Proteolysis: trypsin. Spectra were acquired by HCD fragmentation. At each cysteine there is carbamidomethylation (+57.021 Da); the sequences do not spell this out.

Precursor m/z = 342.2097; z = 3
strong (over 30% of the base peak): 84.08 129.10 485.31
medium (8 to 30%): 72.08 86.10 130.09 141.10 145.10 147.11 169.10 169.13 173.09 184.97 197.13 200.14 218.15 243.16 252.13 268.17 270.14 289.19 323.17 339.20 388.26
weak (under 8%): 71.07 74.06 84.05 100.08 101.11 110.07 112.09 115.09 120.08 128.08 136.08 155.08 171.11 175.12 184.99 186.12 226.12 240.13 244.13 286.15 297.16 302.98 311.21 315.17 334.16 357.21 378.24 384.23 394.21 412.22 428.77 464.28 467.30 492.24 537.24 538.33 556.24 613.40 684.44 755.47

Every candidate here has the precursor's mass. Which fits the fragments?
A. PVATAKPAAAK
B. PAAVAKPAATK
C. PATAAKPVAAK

C
b and y ions with a match: 8 for A, 8 for B and 17 for C.

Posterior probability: 0.99
Interpreted peaks:
- 129.10: y1-H2O
- 84.08: imm K-NH3
- 485.31: y5
- 147.11: y1
- 141.10: a2
- 169.10: b2
- 289.19: y3
- 130.09: y1-NH3
- 243.16: y5++
- 268.17: int. PVA
- 270.14: b3
- 169.13: int. PV-CO
- 218.15: y2
- 173.09: int. AT
- 388.26: y4
- 339.20: int. PVAA
- 323.17: b4-H2O
- 145.10: y3++
- 197.13: int. PV
- 72.08: imm V
- 200.14: y2-H2O
- 252.13: b3-H2O
- 226.12: int. ATA-H2O
- 384.23: a5
- 684.44: y7
- 74.06: y1++
- 412.22: b5
- 755.47: y8
- 394.21: b5-H2O
- 244.13: int. ATA
- 378.24: y8++
- 464.28: y10++
- 315.17: int. ATAA
- 428.77: y9++
- 101.11: imm K
- 155.08: int. AT-H2O
- 613.40: y6
- 171.11: int. VA